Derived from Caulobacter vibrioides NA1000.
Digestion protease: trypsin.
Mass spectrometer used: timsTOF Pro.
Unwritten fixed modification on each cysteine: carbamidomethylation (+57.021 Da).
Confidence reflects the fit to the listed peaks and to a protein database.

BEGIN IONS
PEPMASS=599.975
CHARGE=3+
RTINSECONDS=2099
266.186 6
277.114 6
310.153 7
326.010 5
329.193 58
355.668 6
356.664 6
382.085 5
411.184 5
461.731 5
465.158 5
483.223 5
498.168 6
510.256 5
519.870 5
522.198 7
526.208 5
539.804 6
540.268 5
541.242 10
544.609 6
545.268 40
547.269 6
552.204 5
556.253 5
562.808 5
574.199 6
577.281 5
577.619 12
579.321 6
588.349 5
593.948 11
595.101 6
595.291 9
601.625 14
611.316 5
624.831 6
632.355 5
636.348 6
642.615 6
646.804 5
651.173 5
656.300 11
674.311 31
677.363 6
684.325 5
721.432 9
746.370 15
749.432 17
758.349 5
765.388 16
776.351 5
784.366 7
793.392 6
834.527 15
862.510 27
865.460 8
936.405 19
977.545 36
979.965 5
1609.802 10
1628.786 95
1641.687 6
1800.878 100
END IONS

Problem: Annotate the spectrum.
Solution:
310.153	int TAH
329.193	y3
545.268	y5
562.808	b11++
579.321	b6
636.348	b7
656.300	y6-H2O
674.311	y6
721.432	a8
749.432	b8
793.392	y15++
862.510	b9
936.405	y8
977.545	b10

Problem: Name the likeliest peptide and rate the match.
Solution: LVTAHGGLIDFESEPGR, probability 0.99

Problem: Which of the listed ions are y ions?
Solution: y3, y5, y6, y8 and y15.